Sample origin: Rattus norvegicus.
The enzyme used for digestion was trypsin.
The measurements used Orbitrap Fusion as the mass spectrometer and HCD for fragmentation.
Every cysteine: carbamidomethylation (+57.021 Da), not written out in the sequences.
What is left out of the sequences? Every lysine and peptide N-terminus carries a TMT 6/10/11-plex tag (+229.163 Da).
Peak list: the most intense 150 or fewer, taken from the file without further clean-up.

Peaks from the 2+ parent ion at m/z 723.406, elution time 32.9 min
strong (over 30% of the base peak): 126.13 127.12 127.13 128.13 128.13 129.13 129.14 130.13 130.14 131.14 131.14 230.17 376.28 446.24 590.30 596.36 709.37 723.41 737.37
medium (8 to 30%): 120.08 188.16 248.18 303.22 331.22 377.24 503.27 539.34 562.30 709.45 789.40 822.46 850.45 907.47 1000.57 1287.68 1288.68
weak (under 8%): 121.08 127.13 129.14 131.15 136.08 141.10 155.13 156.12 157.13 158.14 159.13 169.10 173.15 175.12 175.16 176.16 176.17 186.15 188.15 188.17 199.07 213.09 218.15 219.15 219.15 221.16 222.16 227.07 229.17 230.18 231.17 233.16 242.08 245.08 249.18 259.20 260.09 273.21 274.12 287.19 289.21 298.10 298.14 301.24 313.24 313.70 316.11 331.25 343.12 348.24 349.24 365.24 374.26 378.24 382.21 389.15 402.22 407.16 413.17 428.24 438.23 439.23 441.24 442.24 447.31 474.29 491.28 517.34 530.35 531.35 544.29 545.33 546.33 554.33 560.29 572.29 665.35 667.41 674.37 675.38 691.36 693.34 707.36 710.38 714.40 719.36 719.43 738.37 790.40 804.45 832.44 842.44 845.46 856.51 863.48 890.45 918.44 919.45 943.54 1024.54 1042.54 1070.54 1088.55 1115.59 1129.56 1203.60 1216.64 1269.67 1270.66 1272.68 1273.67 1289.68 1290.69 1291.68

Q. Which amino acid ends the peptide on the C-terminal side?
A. Lysine, K.

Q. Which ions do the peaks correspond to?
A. 120.08: immonium F, 121.08: immonium F isotope, 126.13: tag reporter, 127.12: tag reporter, 127.13: tag reporter, 127.13: tag reporter, 128.13: tag reporter, 128.13: tag reporter, 129.13: tag reporter, 129.14: tag reporter, 129.14: tag reporter, 130.13: tag reporter, 130.14: tag reporter, 131.14: tag reporter, 131.14: tag reporter, 131.15: tag reporter, 136.08: immonium Y, 230.17: cleaved tag, 231.17: cleaved tag isotope, 242.08: int(DGS-H2O), 260.09: int(DGS), 303.22: a1, 331.22: b1, 376.28: y1, 407.16: int(DGSF), 428.24: b2-H2O, 446.24: b2, 503.27: b3, 539.34: y2, 562.30: a4, 572.29: b4-H2O, 590.30: b4, 596.36: y3, 709.37: a5, 709.45: y4, 710.38: a5 isotope, 714.40: prec-H2O++, 719.36: b5-H2O, 723.41: prec++, 737.37: b5, 738.37: b5 isotope, 822.46: a6, 832.44: b6-H2O, 850.45: b6, 856.51: y5, 907.47: b7, 943.54: y6, 1000.57: y7, 1042.54: a8, 1070.54: b8, 1115.59: y8

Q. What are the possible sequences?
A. {"TDGSFIGYK": "confident"}